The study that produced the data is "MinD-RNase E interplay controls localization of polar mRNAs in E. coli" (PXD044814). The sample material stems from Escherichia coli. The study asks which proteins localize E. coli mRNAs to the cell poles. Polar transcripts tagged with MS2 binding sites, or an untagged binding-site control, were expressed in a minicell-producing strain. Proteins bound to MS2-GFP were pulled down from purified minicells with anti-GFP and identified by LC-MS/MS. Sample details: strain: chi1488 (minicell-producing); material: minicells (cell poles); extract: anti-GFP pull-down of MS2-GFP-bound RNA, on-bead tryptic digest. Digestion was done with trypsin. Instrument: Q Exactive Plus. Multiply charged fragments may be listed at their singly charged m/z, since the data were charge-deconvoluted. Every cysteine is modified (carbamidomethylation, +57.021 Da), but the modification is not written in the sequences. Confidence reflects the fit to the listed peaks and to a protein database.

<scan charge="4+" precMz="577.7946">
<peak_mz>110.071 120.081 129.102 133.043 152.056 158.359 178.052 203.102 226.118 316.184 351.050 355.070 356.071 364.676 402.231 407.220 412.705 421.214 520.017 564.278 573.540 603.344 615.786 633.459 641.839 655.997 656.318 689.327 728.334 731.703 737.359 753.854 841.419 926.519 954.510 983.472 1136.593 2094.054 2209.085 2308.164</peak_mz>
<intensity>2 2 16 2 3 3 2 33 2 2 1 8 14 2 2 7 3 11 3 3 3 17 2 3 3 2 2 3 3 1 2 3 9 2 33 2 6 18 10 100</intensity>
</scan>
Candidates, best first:
1. VDKSQETTHFGFQTVAKEQK: very likely
Mods: none | Error: -0.1 ppm | Bonds covered: 8 of 19 | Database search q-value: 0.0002 | Source protein: Ubiquinone/menaquinone biosynthesis C-methyltransferase UbiE (ubiE, P0A888) | Position in protein: 2-21 | Species: Escherichia coli | Measured neutral mass: 2307.149 Da
Explained peaks:
110.071,imm. H
120.081,imm. F
129.102,y1-H2O+
402.231,y7++
573.540,precursor-NH3++++
603.344,y5+
615.786,b11++
641.839,y11++
655.997,y17+++
689.327,b12++
983.472,y17++
2094.054,y18+
2209.085,y19+